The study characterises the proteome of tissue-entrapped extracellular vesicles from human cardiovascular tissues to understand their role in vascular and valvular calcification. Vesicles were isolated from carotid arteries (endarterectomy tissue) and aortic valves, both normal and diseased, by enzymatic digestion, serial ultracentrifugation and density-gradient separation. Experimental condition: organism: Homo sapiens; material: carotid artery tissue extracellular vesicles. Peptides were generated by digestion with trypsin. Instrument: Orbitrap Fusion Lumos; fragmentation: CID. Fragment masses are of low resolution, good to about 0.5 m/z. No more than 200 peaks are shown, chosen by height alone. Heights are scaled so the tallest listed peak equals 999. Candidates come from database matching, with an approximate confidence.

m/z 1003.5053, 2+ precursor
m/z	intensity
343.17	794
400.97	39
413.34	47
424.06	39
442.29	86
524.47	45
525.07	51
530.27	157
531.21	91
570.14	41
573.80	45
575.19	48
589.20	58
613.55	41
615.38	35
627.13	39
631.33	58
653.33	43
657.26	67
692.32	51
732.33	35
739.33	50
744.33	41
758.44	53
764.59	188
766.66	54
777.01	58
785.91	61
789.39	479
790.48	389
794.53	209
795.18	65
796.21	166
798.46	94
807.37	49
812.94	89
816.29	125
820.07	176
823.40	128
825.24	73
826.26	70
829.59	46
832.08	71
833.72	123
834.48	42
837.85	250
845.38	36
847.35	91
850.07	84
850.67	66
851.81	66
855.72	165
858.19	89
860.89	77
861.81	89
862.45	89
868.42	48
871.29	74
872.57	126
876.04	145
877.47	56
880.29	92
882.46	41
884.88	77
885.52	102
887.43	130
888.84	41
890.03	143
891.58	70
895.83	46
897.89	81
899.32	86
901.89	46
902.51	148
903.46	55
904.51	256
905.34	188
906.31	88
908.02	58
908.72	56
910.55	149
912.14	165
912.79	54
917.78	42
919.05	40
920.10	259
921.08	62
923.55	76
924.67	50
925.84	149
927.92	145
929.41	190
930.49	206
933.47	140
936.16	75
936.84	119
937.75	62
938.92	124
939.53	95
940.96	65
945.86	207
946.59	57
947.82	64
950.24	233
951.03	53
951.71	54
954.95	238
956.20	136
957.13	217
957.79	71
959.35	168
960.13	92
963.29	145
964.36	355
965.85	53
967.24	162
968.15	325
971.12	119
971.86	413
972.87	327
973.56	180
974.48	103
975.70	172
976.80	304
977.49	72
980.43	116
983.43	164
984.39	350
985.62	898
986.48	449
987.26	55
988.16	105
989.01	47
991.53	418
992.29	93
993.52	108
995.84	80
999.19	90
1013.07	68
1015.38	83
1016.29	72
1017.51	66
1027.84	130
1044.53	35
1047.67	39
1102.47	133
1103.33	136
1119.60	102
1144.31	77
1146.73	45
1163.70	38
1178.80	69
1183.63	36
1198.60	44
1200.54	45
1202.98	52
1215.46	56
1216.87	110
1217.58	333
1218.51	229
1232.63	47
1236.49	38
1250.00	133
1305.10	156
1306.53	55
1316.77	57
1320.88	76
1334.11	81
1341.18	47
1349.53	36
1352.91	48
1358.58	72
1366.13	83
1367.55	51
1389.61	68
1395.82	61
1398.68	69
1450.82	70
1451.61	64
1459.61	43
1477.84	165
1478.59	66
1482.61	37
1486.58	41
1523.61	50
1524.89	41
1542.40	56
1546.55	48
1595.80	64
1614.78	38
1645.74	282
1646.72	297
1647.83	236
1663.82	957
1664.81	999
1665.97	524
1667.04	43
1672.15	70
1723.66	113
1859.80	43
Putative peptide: LVQAAQM[Dioxidation]LQSDPYSVPAR
Chance of being right: 0.90
Other contenders: nothing close
Mods: dioxidation on M7
Calculated monoisotopic mass: 2004.9939 Da
Explained intensity: 24%
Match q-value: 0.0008
From protein: Vinculin (VCL, P18206)
Residues: 88-105
Measured neutral mass: 2004.996 Da
Order not shown by the fragments: L1-Q3, A4-M7, P16-R18
Fragment assignments:
mz,ion
343.17,y3
442.29,y4
692.32,y6
789.39,y7
833.72,y15^2
887.43,b8 or y8-NH3
904.51,y8
905.34,y8 isotope
991.53,y9
1102.47,b10 or y10-NH3
1119.60,y10
1200.54,b11-NH3
1217.58,b11
1218.51,b11 isotope
1232.63,y11
1459.61,b13-H2O
1477.84,b13
1645.74,b15-H2O
1646.72,b15-H2O isotope
1663.82,b15
1664.81,b15 isotope